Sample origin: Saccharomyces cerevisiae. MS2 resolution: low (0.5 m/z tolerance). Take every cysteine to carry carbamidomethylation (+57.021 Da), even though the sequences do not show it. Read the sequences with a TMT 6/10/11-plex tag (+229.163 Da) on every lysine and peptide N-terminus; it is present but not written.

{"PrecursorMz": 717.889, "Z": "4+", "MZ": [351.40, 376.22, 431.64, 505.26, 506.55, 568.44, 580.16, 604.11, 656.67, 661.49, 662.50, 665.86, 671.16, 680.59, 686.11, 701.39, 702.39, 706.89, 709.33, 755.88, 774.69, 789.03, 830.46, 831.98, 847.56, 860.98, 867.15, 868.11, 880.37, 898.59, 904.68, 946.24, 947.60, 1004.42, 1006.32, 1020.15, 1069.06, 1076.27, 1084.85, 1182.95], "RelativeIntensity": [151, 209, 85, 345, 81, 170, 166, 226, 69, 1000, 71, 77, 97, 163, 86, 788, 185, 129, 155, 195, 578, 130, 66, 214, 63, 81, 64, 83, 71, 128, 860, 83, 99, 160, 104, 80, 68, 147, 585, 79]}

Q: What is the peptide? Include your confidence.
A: ARFEELCADLFRSTLEPVEK [very high]

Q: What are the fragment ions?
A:
ion	m/z
y(4)++	351.40
y(1)	376.22
b(5)++	431.64
y(2)	505.26
b(7)++	568.44
b(12)+++	580.16
b(9)++	661.49
b(15)+++	680.59
y(4)	701.39
y(4) iso1	702.39
y(17)+++ or b(17)+++	755.88
y(11)++	774.69
b(18)+++	789.03
y(5)	830.46
y(12)++ or b(19)+++	831.98
y(14)++	947.60
y(15)++	1004.42
b(15)++	1020.15
y(16)++	1069.06
b(16)++	1084.85
b(18)++	1182.95

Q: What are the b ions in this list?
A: b5, b7, b9, b12, b15, b16 and b18.

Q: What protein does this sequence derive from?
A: Heat shock protein SSA4 (SSA4, P22202), residues 298 to 317 (not unique: other genes encoding it, 1).